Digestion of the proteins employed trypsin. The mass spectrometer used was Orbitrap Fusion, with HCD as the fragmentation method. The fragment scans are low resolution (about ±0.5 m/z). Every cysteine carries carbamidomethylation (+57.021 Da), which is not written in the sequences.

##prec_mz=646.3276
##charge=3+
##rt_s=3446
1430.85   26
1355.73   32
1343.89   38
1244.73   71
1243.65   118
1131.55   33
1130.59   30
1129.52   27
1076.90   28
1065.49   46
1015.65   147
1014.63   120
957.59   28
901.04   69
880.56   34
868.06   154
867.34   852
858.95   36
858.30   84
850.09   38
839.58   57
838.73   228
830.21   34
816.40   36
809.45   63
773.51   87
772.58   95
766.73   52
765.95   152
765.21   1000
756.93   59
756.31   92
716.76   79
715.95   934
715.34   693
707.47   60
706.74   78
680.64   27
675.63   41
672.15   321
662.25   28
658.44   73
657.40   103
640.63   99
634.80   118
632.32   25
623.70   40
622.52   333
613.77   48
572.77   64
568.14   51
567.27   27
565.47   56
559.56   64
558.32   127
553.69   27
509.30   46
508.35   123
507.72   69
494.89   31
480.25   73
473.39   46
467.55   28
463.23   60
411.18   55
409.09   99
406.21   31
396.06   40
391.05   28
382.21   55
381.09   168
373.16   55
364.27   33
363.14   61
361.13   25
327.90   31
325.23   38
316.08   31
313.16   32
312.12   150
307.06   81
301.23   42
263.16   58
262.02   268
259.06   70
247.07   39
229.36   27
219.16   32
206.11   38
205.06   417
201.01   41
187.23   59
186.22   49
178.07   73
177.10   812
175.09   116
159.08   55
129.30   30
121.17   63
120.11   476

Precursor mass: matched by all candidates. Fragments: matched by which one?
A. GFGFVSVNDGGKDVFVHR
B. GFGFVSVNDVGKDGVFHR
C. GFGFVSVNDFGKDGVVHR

Option A, GFGFVSVNDGGKDVFVHR. The matched b and y ions number 23 for A, 20 for B and 21 for C.

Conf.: 0.99
Peak labels: y14^2 (765.21), y16^2 (867.34), a2 (177.10), y13^2 (715.34), immonium F (120.11), b2 (205.06), y11^2 (622.52), y12^2 (672.15), b3 (262.02), y15^2 (838.73), a4 (381.09), y2 (312.12), y4 (558.32), y9 (1014.63), y11 (1243.65), y1 (175.09), y5 (657.40), b4 (409.09), y6 (772.58), y14-17^2 or y14-18^2 (756.31), a5 (480.25), y11 iso1 (1244.73), y9^2 (507.72), y10^2 (565.47), y3 (411.18), y8 (957.59), y10 (1129.52)